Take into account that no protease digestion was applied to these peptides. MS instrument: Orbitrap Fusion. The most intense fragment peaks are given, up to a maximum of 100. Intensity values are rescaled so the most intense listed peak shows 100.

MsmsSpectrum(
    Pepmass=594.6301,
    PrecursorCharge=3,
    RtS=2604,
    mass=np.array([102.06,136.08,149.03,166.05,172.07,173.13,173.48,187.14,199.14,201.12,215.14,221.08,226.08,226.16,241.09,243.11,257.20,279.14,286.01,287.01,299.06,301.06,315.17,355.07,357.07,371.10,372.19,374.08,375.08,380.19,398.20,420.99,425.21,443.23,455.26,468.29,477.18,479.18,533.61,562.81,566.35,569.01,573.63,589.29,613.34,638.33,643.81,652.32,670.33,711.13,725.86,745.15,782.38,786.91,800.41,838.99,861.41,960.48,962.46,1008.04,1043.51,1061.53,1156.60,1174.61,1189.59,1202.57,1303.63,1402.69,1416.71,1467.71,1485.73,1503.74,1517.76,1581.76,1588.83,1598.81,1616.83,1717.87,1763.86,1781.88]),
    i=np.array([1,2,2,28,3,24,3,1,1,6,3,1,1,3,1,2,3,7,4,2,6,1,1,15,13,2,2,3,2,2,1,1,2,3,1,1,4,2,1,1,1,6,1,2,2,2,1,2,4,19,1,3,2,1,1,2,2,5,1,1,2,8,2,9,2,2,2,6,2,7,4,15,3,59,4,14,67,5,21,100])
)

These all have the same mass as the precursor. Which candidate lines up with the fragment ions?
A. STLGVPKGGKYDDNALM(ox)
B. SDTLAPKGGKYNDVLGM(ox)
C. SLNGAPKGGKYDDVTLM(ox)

(C)
For the b and y ions, the match counts are 4 for A, 2 for B and 15 for C.

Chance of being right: 99%
Peak labels:
ion	m/z
y(1)-CH4SO	102.06
Imm-Y	136.08
y(1)	166.05
int. NG	172.07
a(2)	173.13
b(2)	201.12
y(2)-CH4SO	215.14
int. PK	226.16
int. NGA	243.11
y(2)	279.14
b(3)	315.17
b(4)	372.19
y(3)	380.19
b(5)-H2O	425.21
b(5)	443.23
int. PKGGK	468.29
y(12)-CH4SO^2+	638.33
b(13)-NH3^2+	643.81
b(13)^2+	652.32
y(12)^2+	670.33
y(15)-H2O^2+	782.38
b(16)-NH3^2+	800.41
b(13)	1303.63
b(14)	1402.69
y(14)	1467.71
b(15)-H2O	1485.73
b(15)	1503.74
y(15)-CH4SO	1517.76
y(15)	1581.76
a(16)	1588.83
b(16)-H2O	1598.81
b(16)	1616.83
parent	1781.88